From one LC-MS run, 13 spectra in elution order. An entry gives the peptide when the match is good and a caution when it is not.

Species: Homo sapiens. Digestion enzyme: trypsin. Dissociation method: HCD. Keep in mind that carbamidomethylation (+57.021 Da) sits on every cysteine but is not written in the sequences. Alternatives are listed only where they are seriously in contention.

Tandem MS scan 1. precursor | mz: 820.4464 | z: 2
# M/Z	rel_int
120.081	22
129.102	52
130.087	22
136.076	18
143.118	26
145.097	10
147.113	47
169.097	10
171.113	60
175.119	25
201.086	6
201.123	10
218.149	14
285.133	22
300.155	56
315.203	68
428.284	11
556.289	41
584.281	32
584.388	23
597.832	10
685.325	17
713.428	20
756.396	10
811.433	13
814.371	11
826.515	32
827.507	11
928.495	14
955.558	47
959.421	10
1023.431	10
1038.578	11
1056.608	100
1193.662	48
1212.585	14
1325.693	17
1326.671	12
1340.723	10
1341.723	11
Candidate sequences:
1. VAEFHTELERLPAK (99%)
Monoisotopic mass: 1638.8730 Da
Matched intensity: 86%
Annotation:
147.113  y1 +K
218.149  y2 +A
315.203  y3 +P
428.284  y4 +L
584.388  y5 +R
713.428  y6 +E
826.515  y7 +L
955.558  y8 +E
1056.608  y9 +T
1193.662  y10 +H
1340.723  y11 +F
171.113  b2 +VA
300.155  b3 +E
584.281  b5 +FH
685.325  b6 +T
814.371  b7 +E
1212.585  b10 +LER
1325.693  b11 +L
129.102  y1-H2O
130.087  y1-NH3
201.123  y2-NH3
143.118  a2
556.289  a5
811.433  precursor-H2O^2
169.097  int(PA)
201.086  int(AE)
285.133  int(FH)
120.081  immonium F
1341.723  y11 13C

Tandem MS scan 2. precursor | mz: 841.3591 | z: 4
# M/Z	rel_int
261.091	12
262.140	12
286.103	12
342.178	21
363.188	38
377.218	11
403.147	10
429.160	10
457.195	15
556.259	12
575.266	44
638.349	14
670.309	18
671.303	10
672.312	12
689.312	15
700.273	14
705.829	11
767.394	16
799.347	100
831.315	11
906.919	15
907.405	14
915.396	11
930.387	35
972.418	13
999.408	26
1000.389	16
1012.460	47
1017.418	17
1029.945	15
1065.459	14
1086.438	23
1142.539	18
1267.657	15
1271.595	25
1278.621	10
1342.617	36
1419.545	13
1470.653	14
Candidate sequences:
1. VPTEENEMSSEADMECLNQRPPENPDTDK (90%)
2. PVTEENEMSSEADMECLNQRPPENPDTDK (5%)
Monoisotopic mass: 3361.4021 Da
Matched intensity: 72%
Annotation (first sequence):
262.140  y2 +DK
363.188  y3 +T
575.266  y5 +PD
689.312  y6 +N
915.396  y8 +PE
1012.460  y9 +P
705.829  y12^2 +NQR
906.919  y15^2 +ECL
972.418  y16^2 +M
1029.945  y17^2 +D
1065.459  y18^2 +A
556.259  b5
670.309  b6 +N
799.347  b7 +E
930.387  b8 +M
1017.418  b9 +S
1419.545  b13
671.303  y6-H2O
1278.621  y11-H2O
999.408  b9-H2O
1000.389  b9-NH3
1086.438  b10-H2O
261.091  int(EM)
403.147  int(SEAD)
429.160  int(PDTD)
457.195  int(PTEE)
700.273  int(PTEENE)

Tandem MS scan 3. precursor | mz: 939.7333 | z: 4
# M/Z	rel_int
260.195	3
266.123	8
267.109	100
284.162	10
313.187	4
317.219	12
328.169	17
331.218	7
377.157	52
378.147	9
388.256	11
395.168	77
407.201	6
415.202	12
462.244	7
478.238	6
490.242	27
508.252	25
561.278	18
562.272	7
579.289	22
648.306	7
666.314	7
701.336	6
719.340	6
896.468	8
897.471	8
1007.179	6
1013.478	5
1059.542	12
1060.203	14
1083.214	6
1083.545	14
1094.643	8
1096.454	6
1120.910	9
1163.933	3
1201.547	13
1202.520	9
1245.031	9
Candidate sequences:
1. EHQLASASELPLGSRPAPQPPVPRPEHCEGAAAGLK as its M+1 isotope (80%)
2. EHQLASASELPLGSRPAPQ(deam)PPVPRPEHCEGAAAGLK (10%)
Annotation (first sequence):
260.195  y2 +LK
317.219  y3 +G
388.256  y4 +A
1013.478  y10
1059.542  y31^3
1083.214  y32^3 +A
1120.910  y33^3 +L
267.109  b2 +EH
395.168  b3 +Q
508.252  b4 +L
579.289  b5 +A
666.314  b6 +S
377.157  b3-H2O
378.147  b3-NH3
490.242  b4-H2O
561.278  b5-H2O
562.272  b5-NH3
648.306  b6-H2O
719.340  b7-H2O
266.123  int(HQ)
313.187  int(QLA)
1083.545  y32^3 13C

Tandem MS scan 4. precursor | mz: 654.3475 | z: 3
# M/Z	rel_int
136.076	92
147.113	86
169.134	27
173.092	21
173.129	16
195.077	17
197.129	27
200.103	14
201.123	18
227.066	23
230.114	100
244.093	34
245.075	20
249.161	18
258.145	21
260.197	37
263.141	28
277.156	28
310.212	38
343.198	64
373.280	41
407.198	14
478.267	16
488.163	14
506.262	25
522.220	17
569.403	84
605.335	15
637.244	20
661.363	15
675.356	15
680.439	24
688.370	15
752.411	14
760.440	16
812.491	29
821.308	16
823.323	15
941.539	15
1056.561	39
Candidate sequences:
1. TQLYVTAQDEDQPVLLK (99%)
Monoisotopic mass: 1960.0153 Da
Matched intensity: 85%
Annotation:
147.113  y1 +K
260.197  y2 +L
373.280  y3 +L
569.403  y5 +PV
812.491  y7 +DQ
941.539  y8 +E
1056.561  y9 +D
230.114  b2 +TQ
343.198  b3 +L
506.262  b4 +Y
605.335  b5 +V
680.439  y6-NH3
688.370  b6-H2O
478.267  a4
169.134  int(PV-CO)
173.092  int(TA)
173.129  int(VT-CO)
197.129  int(PV)
200.103  int(AQ)
201.123  int(VT)
227.066  int(DE-H2O)
244.093  int(QD)
245.075  int(DE)
249.161  int(LY-CO)
263.141  int(YV)
277.156  int(LY)
310.212  int(PVL)
488.163  int(QDED)
136.076  immonium Y

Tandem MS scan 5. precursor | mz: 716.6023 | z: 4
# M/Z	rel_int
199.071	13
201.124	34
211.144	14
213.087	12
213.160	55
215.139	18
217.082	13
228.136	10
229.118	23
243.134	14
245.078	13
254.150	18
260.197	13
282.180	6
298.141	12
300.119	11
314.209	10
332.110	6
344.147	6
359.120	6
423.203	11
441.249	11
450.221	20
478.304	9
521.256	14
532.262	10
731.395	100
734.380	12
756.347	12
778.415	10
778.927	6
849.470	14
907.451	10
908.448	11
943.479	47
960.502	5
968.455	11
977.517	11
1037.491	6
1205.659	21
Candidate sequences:
1. VLTSEDEYNLLSDRHFPDPLASSEK as its M+1 isotope (90%)
Monoisotopic mass: 2861.3719 Da
Matched intensity: 41%
Annotation:
450.221  y4
521.256  y5 +A
731.395  y7 +PL
943.479  y9 +PD
213.160  b2 +VL
314.209  b3 +T
756.347  b7-H2O
282.180  int(PLA)
332.110  int(SED)

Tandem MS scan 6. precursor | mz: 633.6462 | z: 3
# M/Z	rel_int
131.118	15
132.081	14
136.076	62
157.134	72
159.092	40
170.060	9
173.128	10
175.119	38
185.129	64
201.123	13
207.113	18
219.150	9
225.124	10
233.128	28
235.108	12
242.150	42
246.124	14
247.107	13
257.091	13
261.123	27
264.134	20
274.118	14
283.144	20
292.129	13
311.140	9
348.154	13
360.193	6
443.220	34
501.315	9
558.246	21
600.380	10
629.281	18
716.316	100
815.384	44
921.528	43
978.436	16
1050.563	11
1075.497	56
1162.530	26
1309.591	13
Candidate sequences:
1. ALIQYFSPYVSADMHR as its M+1 isotope (75%)
2. ALIQ(deam)YFSPYVSADMHR (10%)
Annotation (first sequence):
175.119  y1 +R
443.220  y3 +MH
558.246  y4 +D
629.281  y5 +A
716.316  y6 +S
815.384  y7 +V
978.436  y8 +Y
1075.497  y9 +P
1162.530  y10 +S
1309.591  y11 +F
185.129  b2 +AL
157.134  a2
207.113  int(FS-CO)
233.128  int(PY-CO)
235.108  int(FS)
242.150  int(IQ)
261.123  int(PY)
264.134  int(QY-CO)
283.144  int(YF-CO)
292.129  int(QY)
311.140  int(YF)
348.154  int(SPY)
360.193  int(PYV)
136.076  immonium Y

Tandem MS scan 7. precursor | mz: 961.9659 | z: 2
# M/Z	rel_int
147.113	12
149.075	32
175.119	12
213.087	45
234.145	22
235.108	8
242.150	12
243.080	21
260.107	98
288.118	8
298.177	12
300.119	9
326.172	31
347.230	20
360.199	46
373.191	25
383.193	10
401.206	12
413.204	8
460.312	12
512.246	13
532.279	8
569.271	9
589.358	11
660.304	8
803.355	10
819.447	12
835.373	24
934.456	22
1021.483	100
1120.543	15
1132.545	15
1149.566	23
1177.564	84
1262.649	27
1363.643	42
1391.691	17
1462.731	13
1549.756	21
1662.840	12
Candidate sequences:
1. MQLSAELQSDTEEILSK as its M+1 isotope (90%)
Monoisotopic mass: 1920.9350 Da
Matched intensity: 43%
Annotation:
147.113  y1 +K
234.145  y2 +S
347.230  y3 +L
460.312  y4 +I
589.358  y5 +E
819.447  y7 +TE
1149.566  y10 +QSD
1262.649  y11 +L
1391.691  y12 +E
1462.731  y13 +A
1549.756  y14 +S
1662.840  y15 +L
260.107  b2 +MQ
373.191  b3 +L
660.304  b6 +SAE
1132.545  y10-NH3
243.080  b2-NH3
242.150  int(QL)
288.118  int(SAE)
401.206  int(LSAE)

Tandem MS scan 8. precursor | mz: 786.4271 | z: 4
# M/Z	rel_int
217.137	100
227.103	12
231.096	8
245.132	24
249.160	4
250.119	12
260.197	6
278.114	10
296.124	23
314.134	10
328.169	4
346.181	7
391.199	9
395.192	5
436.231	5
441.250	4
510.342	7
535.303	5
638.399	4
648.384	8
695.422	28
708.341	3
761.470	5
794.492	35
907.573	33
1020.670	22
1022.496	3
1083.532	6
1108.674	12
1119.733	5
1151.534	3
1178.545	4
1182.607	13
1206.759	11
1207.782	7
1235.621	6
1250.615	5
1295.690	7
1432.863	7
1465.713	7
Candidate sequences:
1. MITEGGVSINHQQVTNPESVLIVGQHILK as its M+1 isotope (90%)
Monoisotopic mass: 3140.6652 Da
Matched intensity: 70%
Annotation:
260.197  y2 +LK
510.342  y4 +HI
638.399  y5 +Q
695.422  y6 +G
794.492  y7 +V
907.573  y8 +I
1020.670  y9 +L
1119.733  y10 +V
1206.759  y11 +S
1432.863  y13 +PE
245.132  b2 +MI
346.181  b3 +T
328.169  b3-H2O
217.137  a2
227.103  int(PE)
296.124  int(PES-H2O)
314.134  int(PES)
436.231  int(GQHI)

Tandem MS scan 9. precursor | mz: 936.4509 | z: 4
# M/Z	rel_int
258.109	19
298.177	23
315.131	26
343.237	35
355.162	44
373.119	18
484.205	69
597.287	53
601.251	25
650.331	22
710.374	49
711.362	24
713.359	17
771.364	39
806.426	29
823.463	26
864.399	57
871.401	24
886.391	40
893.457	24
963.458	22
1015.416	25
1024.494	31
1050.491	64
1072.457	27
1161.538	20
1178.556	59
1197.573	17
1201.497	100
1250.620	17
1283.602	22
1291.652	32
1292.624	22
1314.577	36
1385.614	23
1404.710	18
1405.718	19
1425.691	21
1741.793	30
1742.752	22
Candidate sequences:
1. EERGEAVDEGEIAENLPEQEILIQSVCETMVPK as its M+1 isotope (45%)
2. EERGEAVDEGEIAENLPEQ(deam)EILIQSVCETMVPK (40%)
Annotation (first sequence):
343.237  y3 +VPK
864.399  y7
963.458  y8 +V
1050.491  y9 +S
1178.556  y10 +Q
1291.652  y11 +I
1404.710  y12 +L
601.251  b5
771.364  b7 +AV
886.391  b8 +D
1015.416  b9 +E
1072.457  b10 +G
1201.497  b11 +E
1314.577  b12 +I
1385.614  b13 +A
1741.793  b16 +ENL
871.401  b16^2
1161.538  y10-NH3
258.109  int(EQ)
315.131  int(AEN)
355.162  int(PEQ)
484.205  int(PEQE)
597.287  int(PEQEI)
710.374  int(PEQEIL)
1405.718  y12 13C

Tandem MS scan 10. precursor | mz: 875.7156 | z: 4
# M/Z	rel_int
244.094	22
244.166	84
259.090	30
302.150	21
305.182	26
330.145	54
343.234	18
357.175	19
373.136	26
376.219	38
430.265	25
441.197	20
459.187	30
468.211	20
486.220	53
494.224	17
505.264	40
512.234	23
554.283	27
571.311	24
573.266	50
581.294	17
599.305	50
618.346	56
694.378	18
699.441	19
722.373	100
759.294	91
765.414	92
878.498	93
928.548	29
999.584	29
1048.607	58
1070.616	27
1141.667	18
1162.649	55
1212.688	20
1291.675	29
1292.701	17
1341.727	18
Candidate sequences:
1. GGEELLPPESTPIPANLSQNLEAAAATQVAVSVPK as its M+1 isotope (85%)
Monoisotopic mass: 3497.8253 Da
Matched intensity: 36%
Annotation:
244.166  y2 +PK
343.234  y3 +V
430.265  y4 +S
699.441  y7 +VAV
928.548  y9 +TQ
999.584  y10 +A
1070.616  y11 +A
1141.667  y12 +A
1212.688  y13 +A
1341.727  y14 +E
244.094  b3 +GGE
373.136  b4 +E
486.220  b5 +L
599.305  b6 +L
468.211  b5-H2O
581.294  b6-H2O
571.311  a6
357.175  int(NLE)
512.234  int(PPEST)

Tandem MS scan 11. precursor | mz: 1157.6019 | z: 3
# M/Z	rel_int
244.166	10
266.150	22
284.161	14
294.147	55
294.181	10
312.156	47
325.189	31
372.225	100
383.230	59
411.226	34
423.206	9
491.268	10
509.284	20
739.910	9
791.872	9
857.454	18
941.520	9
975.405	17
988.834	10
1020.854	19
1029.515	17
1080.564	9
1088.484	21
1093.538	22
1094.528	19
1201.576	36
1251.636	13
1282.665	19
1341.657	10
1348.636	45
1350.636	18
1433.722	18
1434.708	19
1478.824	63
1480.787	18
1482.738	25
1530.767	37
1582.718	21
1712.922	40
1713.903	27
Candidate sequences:
1. (pyro)-QTVVPPPMCTYQLLFPHPVNQVTFLAHPQK (90%)
Monoisotopic mass: 3469.7679 Da
Matched intensity: 52%
Annotation:
372.225  y3 +PQK
509.284  y4 +H
941.520  y8
1478.824  y13
739.910  y13^2
1712.922  y15 +PH
1433.722  y24^2
1530.767  y26^2 +PP
312.156  b3 +(pyro)-QTV
411.226  b4 +V
294.147  b3-H2O
284.161  a3
383.230  a4
294.181  int(VPP)
423.206  int(PPPM)

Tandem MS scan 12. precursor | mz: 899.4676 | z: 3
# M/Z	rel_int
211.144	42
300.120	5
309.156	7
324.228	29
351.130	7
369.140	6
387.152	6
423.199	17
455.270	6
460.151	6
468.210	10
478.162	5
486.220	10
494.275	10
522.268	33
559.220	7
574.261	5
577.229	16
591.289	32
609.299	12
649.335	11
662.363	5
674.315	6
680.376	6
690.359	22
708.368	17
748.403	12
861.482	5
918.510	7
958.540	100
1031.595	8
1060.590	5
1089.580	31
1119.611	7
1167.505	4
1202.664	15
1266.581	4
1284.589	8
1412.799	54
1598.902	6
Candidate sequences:
1. ESTCVPPNNVSVPLLMPLVTLMER (90%)
Monoisotopic mass: 2695.3747 Da
Matched intensity: 73%
Annotation:
649.335  y5
748.403  y6 +V
861.482  y7 +L
958.540  y8 +P
1089.580  y9 +M
1202.664  y10 +L
1412.799  y12 +PL
1598.902  y14 +SV
1060.590  y19^2
478.162  b4
577.229  b5 +V
1284.589  b12
300.120  b3-H2O
460.151  b4-H2O
559.220  b5-H2O
1167.505  b11-H2O
1266.581  b12-H2O
211.144  int(PL)
309.156  int(PPN)
324.228  int(PLL)
423.199  int(PPNN)
455.270  int(PLLM)
522.268  int(PPNNV)
609.299  int(PPNNVS)

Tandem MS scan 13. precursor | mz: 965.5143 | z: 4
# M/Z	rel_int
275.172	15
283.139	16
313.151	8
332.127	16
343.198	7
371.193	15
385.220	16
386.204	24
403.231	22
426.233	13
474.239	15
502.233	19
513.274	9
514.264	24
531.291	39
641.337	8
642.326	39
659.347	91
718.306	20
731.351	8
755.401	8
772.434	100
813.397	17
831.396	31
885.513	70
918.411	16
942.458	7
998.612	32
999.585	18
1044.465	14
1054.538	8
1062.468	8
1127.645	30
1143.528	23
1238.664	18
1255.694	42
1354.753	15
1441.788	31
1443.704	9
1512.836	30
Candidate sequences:
1. MEAGLSELSGSVAQTVTQLQTTLASVQELLIQQQQK as its M+1 isotope (90%)
Monoisotopic mass: 3857.0092 Da
Matched intensity: 91%
Annotation:
275.172  y2 +QK
403.231  y3 +Q
531.291  y4 +Q
659.347  y5 +Q
772.434  y6 +I
885.513  y7 +L
998.612  y8 +L
1127.645  y9 +E
1255.694  y10 +Q
1354.753  y11 +V
1441.788  y12 +S
1512.836  y13 +A
332.127  b3 +MEA
502.233  b5 +GL
718.306  b7 +SE
831.396  b8 +L
918.411  b9 +S
1062.468  b11 +GS
385.220  y3-H2O
386.204  y3-NH3
513.274  y4-H2O
514.264  y4-NH3
642.326  y5-NH3
755.401  y6-NH3
1238.664  y10-NH3
813.397  b8-H2O
1044.465  b11-H2O
1143.528  b12-H2O
1443.704  b15-H2O
474.239  a5
343.198  int(TQL)
371.193  int(QEL)